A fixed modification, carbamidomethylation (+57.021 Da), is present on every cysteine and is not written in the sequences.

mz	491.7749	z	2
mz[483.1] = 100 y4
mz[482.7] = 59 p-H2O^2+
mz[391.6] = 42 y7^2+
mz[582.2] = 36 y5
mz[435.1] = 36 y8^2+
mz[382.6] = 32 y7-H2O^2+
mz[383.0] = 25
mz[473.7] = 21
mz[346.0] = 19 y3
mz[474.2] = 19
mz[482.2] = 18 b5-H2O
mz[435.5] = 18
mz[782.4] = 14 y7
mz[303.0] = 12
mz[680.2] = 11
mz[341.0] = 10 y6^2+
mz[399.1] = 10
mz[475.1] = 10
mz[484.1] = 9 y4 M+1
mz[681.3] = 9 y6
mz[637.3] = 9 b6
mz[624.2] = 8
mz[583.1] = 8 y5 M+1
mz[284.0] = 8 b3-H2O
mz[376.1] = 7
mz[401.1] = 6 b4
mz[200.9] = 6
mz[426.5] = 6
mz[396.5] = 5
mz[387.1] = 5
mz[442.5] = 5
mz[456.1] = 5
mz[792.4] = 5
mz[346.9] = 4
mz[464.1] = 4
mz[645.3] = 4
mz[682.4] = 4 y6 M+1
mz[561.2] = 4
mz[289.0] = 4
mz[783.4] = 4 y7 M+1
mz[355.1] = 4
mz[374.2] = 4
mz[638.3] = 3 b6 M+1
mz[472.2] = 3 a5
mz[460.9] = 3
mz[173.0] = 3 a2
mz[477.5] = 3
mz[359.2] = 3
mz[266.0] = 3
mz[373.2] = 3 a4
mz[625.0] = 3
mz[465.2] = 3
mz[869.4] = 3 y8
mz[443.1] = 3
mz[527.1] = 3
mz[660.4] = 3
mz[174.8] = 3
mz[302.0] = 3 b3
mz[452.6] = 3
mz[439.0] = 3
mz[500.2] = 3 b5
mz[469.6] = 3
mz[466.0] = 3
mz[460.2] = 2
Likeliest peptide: ISTVVHGNR
Est. probability: 99%
Modifications: none; Elemental formula: C41H71N15O13; Calculated mass: 981.5356 Da; Mass error: -0.3 ppm; Matched intensity: 64%; Neutral mass: 981.535 Da; Residues whose order the peaks leave open: G7-R9

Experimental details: Organism of origin: Rhizobium cf. leguminosarum. Proteins were subjected to digestion with trypsin. The instrument was LTQ Orbitrap Elite, and the fragmentation method was CID. Low-resolution MS/MS; allow 0.5 m/z on fragment masses.